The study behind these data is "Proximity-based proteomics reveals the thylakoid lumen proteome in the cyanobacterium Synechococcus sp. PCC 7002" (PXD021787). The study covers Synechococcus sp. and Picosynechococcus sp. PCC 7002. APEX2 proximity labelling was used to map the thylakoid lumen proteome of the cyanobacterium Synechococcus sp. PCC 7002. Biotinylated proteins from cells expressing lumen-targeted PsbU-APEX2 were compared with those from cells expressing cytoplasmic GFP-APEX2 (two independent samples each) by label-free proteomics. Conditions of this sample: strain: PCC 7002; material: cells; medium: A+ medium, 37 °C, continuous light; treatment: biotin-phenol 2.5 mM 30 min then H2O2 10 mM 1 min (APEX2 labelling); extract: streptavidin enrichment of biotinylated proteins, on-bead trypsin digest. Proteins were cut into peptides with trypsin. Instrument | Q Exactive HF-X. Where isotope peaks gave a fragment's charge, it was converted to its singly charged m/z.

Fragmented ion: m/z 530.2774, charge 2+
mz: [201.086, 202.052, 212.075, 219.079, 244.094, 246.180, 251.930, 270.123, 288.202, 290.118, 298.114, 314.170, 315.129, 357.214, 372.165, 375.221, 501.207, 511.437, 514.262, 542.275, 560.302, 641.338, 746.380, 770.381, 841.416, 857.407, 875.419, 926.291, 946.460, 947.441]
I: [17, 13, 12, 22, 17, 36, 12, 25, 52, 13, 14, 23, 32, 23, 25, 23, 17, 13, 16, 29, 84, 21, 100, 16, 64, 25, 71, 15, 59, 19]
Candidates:
#1 LAEWGQEVK [99%]
Error: +0.6 ppm
Intensity explained: 59%
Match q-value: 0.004
Residues the ladder does not order: G5-Q6, V8-K9
Peak assignments:
internal AE 201.086
y2 246.180
b3 314.170
internal GQE 315.129
y3-H2O 357.214
internal WGQ 372.165
y3 375.221
internal EWGQ 501.207
y5 560.302
y6 746.380
y7-H2O 857.407
y7 875.419
y8 946.460